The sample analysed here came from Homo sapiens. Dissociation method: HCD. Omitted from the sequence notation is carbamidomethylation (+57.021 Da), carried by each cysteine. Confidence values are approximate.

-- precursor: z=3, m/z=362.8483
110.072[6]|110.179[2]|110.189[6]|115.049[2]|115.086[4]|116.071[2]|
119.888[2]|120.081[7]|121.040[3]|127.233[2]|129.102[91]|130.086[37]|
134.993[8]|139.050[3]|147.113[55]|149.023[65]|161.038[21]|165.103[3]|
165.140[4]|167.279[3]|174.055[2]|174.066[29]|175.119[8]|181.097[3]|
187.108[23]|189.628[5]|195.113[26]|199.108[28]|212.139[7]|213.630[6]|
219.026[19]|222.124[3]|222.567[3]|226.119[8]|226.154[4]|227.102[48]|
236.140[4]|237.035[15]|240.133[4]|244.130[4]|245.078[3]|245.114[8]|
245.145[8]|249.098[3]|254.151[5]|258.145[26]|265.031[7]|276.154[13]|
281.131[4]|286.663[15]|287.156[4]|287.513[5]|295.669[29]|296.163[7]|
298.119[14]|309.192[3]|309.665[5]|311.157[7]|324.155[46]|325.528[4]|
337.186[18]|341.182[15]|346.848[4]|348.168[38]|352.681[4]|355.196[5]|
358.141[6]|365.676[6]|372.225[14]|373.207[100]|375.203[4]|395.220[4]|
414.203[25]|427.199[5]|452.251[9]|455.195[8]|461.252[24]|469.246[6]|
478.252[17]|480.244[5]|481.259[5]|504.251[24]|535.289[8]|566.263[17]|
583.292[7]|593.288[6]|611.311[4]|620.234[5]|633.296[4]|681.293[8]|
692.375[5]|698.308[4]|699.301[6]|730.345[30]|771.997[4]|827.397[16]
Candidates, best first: {"MKPPEMPQ(deam)K": 0.99}
PTMs: deamidation on Q8
Chemical formula: C47H79N11O14S2
Calculated mass: 1085.5249 Da
Error: -1.7 ppm
Cleavages seen: 8 of 8
Protein match: Forkhead box protein R2 (FOXR2, Q6PJQ5)
Species: Homo sapiens
Residues the ladder does not order: none
Peaks accounted for: y(1) at 147.113, y(2) at 276.154, y(3) at 373.207, y(3)(2+) at 187.108, y(4) at 504.251, y(5) at 633.296, y(6) at 730.345, y(6)(2+) at 365.676, y(7) at 827.397, y(7)(2+) at 414.203, y(8)(2+) at 478.252, b(5) at 583.292, y(1)-18 at 129.102, y(1)-17 at 130.086, y(2)-18 at 258.145, y(3)-18 at 355.196, y(8)-18(2+) at 469.246, b(5)-17 at 566.263, internal PPE at 324.155, internal PEM at 358.141, internal KPPE at 452.251, internal PPEM at 455.195, internal PPEMPQ(deam) at 681.293